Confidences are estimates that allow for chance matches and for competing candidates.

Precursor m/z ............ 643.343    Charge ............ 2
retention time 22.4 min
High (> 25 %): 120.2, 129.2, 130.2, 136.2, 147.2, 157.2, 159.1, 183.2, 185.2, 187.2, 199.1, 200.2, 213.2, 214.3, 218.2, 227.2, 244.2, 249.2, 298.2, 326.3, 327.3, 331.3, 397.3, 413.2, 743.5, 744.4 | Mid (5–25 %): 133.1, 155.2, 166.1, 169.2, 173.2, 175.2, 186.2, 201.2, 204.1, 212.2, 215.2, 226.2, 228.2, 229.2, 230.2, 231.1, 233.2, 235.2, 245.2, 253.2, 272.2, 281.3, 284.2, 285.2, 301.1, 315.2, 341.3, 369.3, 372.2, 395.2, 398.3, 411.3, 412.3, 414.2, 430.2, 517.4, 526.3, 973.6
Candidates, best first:
#1 IAQTEPEWIAK | almost certain
Modifications: none; Intensity explained: 23%; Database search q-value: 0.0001; Protein's organism: Apis mellifera
Fragment ions:
| m/z | ion |
|---|---|
| 147.2 | y1 |
| 218.2 | y2 |
| 331.3 | y3 |
| 517.4 | y4 |
| 743.5 | y6 |
| 973.6 | y8 |
| 185.2 | b2 |
| 129.2 | y1-H2O |
| 397.3 | b4-NH3 |
| 526.3 | b5-NH3 |
| 157.2 | a2 |
| 159.1 | Imm-W |

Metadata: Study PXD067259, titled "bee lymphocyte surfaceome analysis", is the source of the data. Derived from Apis mellifera. The study maps the cell surface proteome (surfaceome) of honey bee hemocytes to catalogue proteins that mediate immune cell interactions. Hemocytes were shaved with trypsin to release surface peptides, which were analysed by shotgun proteomics alongside transcriptomics. Sample conditions: material: hemocytes; extract: cell-surface tryptic shaving peptides. The peptides result from digestion with trypsin. Fragment spectra were generated by HCD and measured on Orbitrap Exploris 240. MS2 resolution: low (0.5 m/z tolerance).